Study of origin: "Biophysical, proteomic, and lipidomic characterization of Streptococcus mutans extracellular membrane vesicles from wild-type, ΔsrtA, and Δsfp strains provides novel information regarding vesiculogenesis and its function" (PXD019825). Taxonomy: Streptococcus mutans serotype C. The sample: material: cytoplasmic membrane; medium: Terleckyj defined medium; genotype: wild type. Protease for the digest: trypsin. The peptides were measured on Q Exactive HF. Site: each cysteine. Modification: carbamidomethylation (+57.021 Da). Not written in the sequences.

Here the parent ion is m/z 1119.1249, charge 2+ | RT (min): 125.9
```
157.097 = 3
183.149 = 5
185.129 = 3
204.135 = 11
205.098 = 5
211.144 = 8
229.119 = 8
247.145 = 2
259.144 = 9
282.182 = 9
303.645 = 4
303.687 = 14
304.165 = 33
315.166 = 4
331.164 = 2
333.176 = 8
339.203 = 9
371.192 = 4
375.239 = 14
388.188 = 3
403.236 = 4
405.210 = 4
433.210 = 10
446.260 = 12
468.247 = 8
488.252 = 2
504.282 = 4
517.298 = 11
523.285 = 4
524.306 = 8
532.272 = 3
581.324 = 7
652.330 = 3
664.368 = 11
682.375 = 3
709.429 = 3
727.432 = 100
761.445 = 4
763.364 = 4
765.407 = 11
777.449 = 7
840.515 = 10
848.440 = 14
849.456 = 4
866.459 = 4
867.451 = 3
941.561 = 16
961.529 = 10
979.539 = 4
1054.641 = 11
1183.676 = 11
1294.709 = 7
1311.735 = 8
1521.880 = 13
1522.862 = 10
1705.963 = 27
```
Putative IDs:
* VGFVEPSPIQELTIPLALEGK, 0.99
Mods: none; Theoretical neutral mass: 2236.2355 Da; Intensity explained: 77%; Bond coverage: 15 of 20; Observed mass: 2236.235 Da; Residues the ladder does not order: V1-G2, P6-S7, P8-I9, P15-L16, G20-K21
Fragment assignments:
204.135 → y2
333.176 → y3
446.260 → y4
517.298 → y5
727.432 → y7
840.515 → y8
941.561 → y9
1054.641 → y10
1183.676 → y11
1311.735 → y12
1521.880 → y14
761.445 → y14(2+)
1705.963 → y16
157.097 → b2
304.165 → b3
403.236 → b4
532.272 → b5
315.166 → y3-H2O
709.429 → y7-H2O
1294.709 → y12-NH3
375.239 → a4
504.282 → a5
183.149 → internal-PI-CO
185.129 → internal-LA
205.098 → internal-GF
211.144 → internal-PI
229.119 → internal-VE
247.145 → internal-FV
282.182 → internal-PLA
339.203 → internal-PIQ
371.192 → internal-IQE
433.210 → internal-GFVE
468.247 → internal-PIQE
523.285 → internal-PSPIQ
524.306 → internal-PLALE
581.324 → internal-PIQEL
652.330 → internal-PSPIQE
682.375 → internal-PIQELT